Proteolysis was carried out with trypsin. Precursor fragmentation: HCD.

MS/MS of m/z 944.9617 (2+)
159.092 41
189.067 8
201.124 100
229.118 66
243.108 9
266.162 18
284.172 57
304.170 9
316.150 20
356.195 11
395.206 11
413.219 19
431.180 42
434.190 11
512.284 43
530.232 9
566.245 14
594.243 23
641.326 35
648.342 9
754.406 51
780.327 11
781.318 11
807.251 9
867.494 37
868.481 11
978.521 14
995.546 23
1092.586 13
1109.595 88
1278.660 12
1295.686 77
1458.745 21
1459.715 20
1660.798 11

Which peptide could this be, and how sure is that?
DLSDYWNQLLEVEHK [99%]

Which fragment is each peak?
201.124: a_2, 1109.595: y_9, 1295.686: y_10, 229.118: b_2, 284.172: y_2, 754.406: y_6, 512.284: y_4, 431.180: b_4, 159.092: imm. W, 867.494: y_7, 641.326: y_5, 995.546: y_8, 594.243: b_5, 1458.745: y_11, 316.150: b_3, 413.219: y_3, 266.162: y_2-H2O, 978.521: y_8-NH3, 566.245: a_5, 1278.660: y_10-NH3, 395.206: y_3-H2O, 1660.798: y_13, 780.327: b_6, 356.195: NQL internal, 243.108: NQ internal, 648.342: y_10²⁺

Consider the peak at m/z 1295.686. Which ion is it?
It is y_10 at m/z 1295.686: the last 10 residues (WNQLLEVEHK), charge 1+.

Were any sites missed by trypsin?
Missed sites: 0.